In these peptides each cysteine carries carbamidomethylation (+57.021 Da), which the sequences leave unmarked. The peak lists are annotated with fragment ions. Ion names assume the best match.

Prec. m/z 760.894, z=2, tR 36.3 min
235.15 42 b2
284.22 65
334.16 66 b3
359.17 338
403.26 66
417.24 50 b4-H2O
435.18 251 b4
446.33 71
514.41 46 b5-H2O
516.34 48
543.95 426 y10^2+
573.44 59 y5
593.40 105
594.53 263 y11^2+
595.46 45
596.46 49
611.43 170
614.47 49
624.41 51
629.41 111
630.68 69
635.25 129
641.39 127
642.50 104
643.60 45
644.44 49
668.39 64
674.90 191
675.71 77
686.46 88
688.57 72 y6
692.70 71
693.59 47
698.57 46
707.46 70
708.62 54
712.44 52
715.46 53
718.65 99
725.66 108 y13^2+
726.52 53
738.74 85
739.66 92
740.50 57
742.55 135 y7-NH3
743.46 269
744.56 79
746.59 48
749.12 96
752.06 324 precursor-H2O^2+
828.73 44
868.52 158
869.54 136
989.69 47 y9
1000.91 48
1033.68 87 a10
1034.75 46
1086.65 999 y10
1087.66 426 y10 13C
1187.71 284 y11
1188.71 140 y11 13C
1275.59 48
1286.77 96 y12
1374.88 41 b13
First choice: AYVTPETADIEALK [99%]
Elemental formula: C68H109N15O24 | Bonds covered: 8 of 13 | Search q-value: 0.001 | Source protein: Surfactin synthase subunit 2 (srfAB, Q04747) | Species: Bacillus subtilis | Measured neutral mass: 1519.773 Da

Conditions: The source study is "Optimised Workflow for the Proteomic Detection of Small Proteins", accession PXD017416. The sample was obtained from Bacillus subtilis subsp. subtilis str. 168. Recorded for this sample: strain: 168 trp+; material: cells (intracellular proteins); extract: Lys-C digest; method: LTQ Orbitrap Elite, CID. Fragmentation by CID. Fragments were measured at unit resolution, so match them within 0.5 m/z.